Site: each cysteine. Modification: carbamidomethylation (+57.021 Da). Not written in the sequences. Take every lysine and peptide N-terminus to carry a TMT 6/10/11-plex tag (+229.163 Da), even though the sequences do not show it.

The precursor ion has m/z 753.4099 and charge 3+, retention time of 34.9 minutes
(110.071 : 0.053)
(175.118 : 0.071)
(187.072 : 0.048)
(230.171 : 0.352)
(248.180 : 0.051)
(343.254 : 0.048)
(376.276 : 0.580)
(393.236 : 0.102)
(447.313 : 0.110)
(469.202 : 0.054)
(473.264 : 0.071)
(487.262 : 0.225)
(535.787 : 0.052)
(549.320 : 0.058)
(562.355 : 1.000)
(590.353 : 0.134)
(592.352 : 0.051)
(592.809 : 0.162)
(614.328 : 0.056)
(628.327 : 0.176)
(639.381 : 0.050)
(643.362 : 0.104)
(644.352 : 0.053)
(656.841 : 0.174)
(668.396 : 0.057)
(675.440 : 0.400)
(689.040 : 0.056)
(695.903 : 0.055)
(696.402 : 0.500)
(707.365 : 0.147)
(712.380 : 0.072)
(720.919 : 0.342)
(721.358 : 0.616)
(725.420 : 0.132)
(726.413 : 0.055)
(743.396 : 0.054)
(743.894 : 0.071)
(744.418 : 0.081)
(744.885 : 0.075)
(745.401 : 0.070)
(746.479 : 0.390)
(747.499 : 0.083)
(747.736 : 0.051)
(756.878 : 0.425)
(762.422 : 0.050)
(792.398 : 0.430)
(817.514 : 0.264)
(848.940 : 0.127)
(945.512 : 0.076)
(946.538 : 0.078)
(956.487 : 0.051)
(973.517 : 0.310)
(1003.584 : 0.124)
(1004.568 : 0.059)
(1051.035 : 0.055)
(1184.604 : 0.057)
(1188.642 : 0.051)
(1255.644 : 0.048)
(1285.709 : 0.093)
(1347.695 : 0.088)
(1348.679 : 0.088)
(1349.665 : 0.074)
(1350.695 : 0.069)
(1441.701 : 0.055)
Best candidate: REEVTEPGGAGEAALWK - 99%
PTMs: only the fixed ones | Elemental formula: C94[13C]8H162N24[15N]2O31 | Precursor error: -1.3 ppm | Cleavages seen: 11 of 16 | Measured neutral mass: 2257.208 Da | Stretches of unproven order: R1-E3, V4-E6
Fragment assignments: 562.355 = y2; 721.358 = b12^2; 376.276 = y1; 792.398 = b14^2; 756.878 = b13^2; 675.440 = y3; 746.479 = y4; 230.171 = whole tag; 973.517 = b6; 817.514 = y5; 487.262 = b6^2; 628.327 = b10^2; 656.841 = b11^2; 592.809 = b9^2; 725.420 = b4-H2O; 848.940 = b15^2; 1003.584 = y7; 643.362 = y11^2; 1285.709 = y11; 1184.604 = b9; 1441.701 = b12; 469.202 = internal-PGGAGE; 644.352 = b3; 535.787 = b7^2; 747.736 = prec-NH3^3; 956.487 = b6-NH3; 1255.644 = b10; 187.072 = internal-GE

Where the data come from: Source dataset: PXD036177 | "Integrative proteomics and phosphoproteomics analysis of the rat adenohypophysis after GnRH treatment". Origin (species): Rattus norvegicus. Conditions of this sample: material: adenohypophysis; multiplexed conditions: negative control and GnRH (gonadorelin) treated. The proteins underwent trypsin digestion. The instrument was Q Exactive HF, and the fragmentation method was HCD.